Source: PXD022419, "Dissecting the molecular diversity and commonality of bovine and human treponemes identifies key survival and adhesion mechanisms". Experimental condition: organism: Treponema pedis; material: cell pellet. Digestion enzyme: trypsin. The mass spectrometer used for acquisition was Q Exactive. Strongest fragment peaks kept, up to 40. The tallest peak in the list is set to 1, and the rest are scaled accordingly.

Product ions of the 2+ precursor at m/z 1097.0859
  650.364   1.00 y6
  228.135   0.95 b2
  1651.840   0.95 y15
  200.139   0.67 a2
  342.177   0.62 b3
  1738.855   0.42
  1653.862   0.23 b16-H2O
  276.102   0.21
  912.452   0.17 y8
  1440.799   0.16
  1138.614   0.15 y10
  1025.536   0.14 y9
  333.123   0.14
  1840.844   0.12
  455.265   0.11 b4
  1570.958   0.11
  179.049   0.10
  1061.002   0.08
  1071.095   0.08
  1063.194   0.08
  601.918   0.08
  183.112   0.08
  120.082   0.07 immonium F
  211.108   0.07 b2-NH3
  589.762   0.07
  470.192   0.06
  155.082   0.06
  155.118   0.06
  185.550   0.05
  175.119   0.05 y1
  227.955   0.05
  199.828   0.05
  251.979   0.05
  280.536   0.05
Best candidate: NINISPDTSIIIFDGAAYLR
Confidence: 0.90
Modified residues: none | Monoisotopic mass: 2192.1477 Da | Precursor mass error: +4.3 ppm | Explained intensity: 71% | Bonds covered: 9 of 19 | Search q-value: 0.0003 | Order taken from the database: N1-I2, P6-I10, F13-D14, G15-L19